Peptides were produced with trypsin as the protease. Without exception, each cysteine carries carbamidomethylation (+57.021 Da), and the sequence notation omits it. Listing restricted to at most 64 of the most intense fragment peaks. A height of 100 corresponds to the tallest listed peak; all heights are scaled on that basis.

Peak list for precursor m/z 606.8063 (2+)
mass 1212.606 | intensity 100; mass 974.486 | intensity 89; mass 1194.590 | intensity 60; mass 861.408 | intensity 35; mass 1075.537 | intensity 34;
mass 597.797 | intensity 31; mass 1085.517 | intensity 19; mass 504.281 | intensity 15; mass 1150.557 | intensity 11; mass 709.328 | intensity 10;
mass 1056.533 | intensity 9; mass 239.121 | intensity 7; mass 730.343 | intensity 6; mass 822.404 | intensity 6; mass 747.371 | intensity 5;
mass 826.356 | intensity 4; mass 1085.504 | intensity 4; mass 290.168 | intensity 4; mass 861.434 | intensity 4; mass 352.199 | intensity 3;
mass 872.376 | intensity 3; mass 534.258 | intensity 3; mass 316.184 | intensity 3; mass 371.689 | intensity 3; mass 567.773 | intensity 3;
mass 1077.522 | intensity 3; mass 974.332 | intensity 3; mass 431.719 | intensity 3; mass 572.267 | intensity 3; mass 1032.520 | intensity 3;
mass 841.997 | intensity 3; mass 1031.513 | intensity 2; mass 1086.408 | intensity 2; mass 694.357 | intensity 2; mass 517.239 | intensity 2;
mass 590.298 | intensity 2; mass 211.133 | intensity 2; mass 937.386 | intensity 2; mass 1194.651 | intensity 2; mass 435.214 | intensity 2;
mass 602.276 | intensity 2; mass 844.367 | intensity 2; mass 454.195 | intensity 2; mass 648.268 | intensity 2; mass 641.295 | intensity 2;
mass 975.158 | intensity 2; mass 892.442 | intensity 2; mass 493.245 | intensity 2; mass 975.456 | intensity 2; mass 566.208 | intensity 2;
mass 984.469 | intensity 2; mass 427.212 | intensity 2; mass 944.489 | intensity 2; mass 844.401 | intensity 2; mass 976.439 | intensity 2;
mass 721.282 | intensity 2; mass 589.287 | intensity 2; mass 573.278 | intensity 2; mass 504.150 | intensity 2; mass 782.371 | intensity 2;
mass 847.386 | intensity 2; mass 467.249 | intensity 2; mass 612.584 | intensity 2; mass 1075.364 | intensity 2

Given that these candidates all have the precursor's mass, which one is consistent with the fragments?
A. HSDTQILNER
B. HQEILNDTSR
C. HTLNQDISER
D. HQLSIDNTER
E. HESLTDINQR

C = HTLNQDISER.

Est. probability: 0.99
Peak labels: 504.281 -> y4 | 747.371 -> y6 | 861.408 -> y7 | 974.486 -> y8 | 1075.537 -> y9 | 352.199 -> b3 | 709.328 -> b6 | 822.404 -> b7 | 602.276 -> y5-NH3 | 730.343 -> y6-NH3 | 844.367 -> y7-NH3 | 597.797 -> prec-H2O 2+ | 1212.606 -> prec